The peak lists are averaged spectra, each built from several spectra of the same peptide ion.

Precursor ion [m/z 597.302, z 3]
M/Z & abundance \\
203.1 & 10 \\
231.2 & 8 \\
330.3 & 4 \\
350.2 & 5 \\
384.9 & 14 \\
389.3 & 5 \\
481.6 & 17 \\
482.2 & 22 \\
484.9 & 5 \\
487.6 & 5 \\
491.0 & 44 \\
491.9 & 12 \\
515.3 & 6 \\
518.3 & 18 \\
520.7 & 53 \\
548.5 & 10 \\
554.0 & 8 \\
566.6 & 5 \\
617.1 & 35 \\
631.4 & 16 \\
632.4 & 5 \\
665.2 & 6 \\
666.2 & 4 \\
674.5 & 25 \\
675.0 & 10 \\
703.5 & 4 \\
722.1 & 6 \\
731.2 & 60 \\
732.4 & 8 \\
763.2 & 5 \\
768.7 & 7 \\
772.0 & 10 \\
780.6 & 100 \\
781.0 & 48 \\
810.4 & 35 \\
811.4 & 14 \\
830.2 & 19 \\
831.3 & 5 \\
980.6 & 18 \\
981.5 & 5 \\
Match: MVVLDHDPDHIETLR
P(correct): 99%
Modified residues: none
Chemical formula: C77H124N22O25S
Calculated mass: 1788.8829 Da
Bond coverage: 11 of 14
Protein: Glutathione-regulated potassium-efflux system protein KefC (kefC, P03819)
Position in protein: 425-439
Organism: Escherichia coli
Residues whose order the peaks leave open: P8-D9, T13-R15
Fragment assignments: a2 203.1; b2 231.2; b3 330.3; y6²⁺ 384.9; y3 389.3; y8²⁺ 491.0; y4 518.3; y13³⁺ 520.7; y9²⁺ 548.5; y14³⁺ 554.0; y10²⁺ 617.1; y5 631.4; y5 iso1 632.4; y11²⁺ 674.5; y12-H2O²⁺ 722.1; y12²⁺ 731.2; y13²⁺ 780.6; b7 810.4; b7 iso1 811.4; y14²⁺ 830.2; y8 980.6; y8 iso1 981.5

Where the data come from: The sample was obtained from Escherichia coli. Fragmentation: CID. The fragment scans are low resolution (about ±0.5 m/z).